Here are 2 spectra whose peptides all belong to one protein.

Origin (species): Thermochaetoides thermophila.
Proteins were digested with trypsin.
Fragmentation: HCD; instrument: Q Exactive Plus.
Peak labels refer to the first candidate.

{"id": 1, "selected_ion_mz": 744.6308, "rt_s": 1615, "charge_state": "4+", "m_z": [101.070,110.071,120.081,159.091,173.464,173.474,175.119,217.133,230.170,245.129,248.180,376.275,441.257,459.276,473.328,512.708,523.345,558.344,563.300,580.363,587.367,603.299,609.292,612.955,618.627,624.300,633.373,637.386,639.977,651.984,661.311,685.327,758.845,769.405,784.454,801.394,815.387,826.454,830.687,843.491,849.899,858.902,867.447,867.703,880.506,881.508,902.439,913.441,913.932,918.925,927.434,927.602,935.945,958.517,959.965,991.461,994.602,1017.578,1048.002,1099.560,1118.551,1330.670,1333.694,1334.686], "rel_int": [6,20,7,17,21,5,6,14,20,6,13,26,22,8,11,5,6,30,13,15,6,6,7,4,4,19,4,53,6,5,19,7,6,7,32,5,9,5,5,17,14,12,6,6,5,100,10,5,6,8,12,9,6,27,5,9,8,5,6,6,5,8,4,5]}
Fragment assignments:
* 376.28 = y1
* 523.35 = y2
* 580.36 = y3
* 637.39 = y4
* 784.45 = y5
* 881.51 = y6
* 441.26 = y6 2+
* 459.28 = b3
* 558.34 = b4
* 843.49 = b6
* 958.52 = b7
* 1118.55 = b8
* 685.33 = b10 2+
* 758.85 = b11 2+
* 815.39 = b12 2+
* 858.90 = b13 2+
* 927.43 = b14 2+
* 618.63 = b14 3+
* 991.46 = b15 2+
* 661.31 = b15 3+
* 1048.00 = b16 2+
* 849.90 = b13-H2O 2+
* 918.93 = b14-NH3 2+
* 217.13 = internal PF-CO
* 245.13 = internal PF
* 101.07 = Imm-Q
* 110.07 = Imm-H
* 120.08 = Imm-F
* 159.09 = Imm-W
* 230.17 = tag ion
Rank 1: [TMT6plex]-AGTVWVN[Deamidated]C[Carbamidomethyl]HNM[Oxidation]LSHQLPFGGFK[TMT6plex] (very strong, 98%)

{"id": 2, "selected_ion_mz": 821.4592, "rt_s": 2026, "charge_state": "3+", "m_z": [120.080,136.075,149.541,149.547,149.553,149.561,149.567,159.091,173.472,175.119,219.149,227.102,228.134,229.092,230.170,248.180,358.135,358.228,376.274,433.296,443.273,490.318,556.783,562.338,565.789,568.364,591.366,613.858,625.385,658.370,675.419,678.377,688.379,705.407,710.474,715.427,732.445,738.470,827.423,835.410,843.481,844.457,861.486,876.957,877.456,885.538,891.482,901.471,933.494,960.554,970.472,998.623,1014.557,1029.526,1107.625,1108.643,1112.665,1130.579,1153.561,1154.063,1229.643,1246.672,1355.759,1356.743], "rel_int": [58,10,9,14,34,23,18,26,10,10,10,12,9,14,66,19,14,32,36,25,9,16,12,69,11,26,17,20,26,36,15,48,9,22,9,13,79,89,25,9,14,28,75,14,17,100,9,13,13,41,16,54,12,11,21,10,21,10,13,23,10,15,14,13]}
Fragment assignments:
* 376.27 = y1
* 562.34 = y2
* 675.42 = y3
* 732.45 = y4
* 861.49 = y5
* 960.55 = y6
* 1107.63 = y7
* 358.23 = b1
* 568.36 = b3
* 625.39 = b4
* 738.47 = b5
* 885.54 = b6
* 998.62 = b7
* 1112.67 = b8
* 1355.76 = b10
* 843.48 = y5-H2O
* 844.46 = y5-NH3
* 710.47 = a5
* 228.13 = internal IN
* 229.09 = internal NN
* 358.14 = internal NNE
* 120.08 = Imm-F
* 230.17 = tag ion
Rank 1: [TMT6plex]-QPIGLFINNEFVEGIE[Carbamidomethyl]K[TMT6plex] (strong, 90%)

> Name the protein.
aldehyde dehydrogenase (NAD(+)) (CTHT_0006570, G0RYG1, Chaetomium thermophilum).

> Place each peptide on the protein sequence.
QPIGLFINNEFVEGIEK (111-127), AGTVWVNCHNMLSHQLPFGGFK (538-559).

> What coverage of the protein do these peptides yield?
39 of 590 residues, which is 7%.